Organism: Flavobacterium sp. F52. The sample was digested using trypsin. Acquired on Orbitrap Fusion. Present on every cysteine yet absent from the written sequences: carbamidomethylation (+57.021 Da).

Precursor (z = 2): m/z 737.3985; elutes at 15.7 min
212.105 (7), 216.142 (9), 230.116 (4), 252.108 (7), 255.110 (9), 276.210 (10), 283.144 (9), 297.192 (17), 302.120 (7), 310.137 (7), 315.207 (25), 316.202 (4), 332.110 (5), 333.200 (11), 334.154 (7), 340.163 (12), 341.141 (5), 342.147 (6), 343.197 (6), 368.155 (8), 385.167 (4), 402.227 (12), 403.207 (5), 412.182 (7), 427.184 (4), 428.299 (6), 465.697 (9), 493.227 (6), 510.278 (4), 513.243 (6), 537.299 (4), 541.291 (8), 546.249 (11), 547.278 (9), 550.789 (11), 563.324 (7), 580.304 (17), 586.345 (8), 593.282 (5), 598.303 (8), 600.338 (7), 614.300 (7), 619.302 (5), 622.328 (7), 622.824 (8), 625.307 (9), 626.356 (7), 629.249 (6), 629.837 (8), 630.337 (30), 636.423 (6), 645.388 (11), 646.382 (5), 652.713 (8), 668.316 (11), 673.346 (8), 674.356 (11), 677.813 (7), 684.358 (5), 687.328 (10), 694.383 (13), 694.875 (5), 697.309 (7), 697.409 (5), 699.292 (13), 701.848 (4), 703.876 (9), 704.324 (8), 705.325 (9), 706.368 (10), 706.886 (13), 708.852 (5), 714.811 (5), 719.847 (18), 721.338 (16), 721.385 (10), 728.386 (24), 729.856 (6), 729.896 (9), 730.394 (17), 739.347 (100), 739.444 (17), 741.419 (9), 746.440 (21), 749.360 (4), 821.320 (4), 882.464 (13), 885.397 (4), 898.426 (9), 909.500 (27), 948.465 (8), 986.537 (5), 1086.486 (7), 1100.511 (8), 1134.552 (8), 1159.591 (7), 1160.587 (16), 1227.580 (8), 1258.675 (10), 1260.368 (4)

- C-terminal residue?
  It is lysine (K).

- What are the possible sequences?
  SKVSYYTAEGLKK
Confidence: very strong

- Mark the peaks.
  {"297.19": "b3-H2O", "315.21": "b3", "402.23": "b4", "547.28": "b5-H2O", "580.30": "y10^2", "629.84": "y11^2", "645.39": "y6", "728.39": "parent-H2O^2", "746.44": "y7", "909.50": "y8", "1159.59": "y10", "1258.68": "y11"}

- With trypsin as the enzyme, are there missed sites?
  2 altogether: after K2 and K12.